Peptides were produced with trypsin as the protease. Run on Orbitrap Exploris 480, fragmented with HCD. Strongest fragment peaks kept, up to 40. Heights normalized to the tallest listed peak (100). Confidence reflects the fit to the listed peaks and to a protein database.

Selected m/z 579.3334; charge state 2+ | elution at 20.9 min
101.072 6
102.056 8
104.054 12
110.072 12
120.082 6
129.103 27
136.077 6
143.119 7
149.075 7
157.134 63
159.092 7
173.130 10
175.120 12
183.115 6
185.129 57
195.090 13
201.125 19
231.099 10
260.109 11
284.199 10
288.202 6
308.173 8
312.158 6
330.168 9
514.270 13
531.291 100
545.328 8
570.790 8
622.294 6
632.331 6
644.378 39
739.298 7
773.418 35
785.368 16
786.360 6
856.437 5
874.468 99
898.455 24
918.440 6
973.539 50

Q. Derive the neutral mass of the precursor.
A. 1156.652 Da, which is the difference m/z − 1.00728 multiplied by 2.

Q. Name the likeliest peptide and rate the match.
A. AIVTELPGTTR, highly likely; AIVTEIPGTTR, less likely

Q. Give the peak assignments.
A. {"imm(E)": 102.056, "a2": 157.134, "int(VT-28)": 173.130, "y1": 175.120, "int(VT-18)": 183.115, "b2": 185.129, "int(VT)": 201.125, "int(TE)": 231.099, "b3": 284.199, "int(VTE-18)": 312.158, "int(VTE)": 330.168, "y5-17": 514.270, "y5": 531.291, "y6": 644.378, "y7": 773.418, "y8": 874.468, "y9": 973.539}

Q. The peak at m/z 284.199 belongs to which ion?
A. The signal at m/z 284.199 corresponds to b3, namely the first 3 residues (AIV), charge 1+.

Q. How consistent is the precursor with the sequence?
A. Using the theoretical m/z of 579.3299, one obtains an error of +6.1 ppm.

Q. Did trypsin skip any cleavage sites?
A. No missed sites.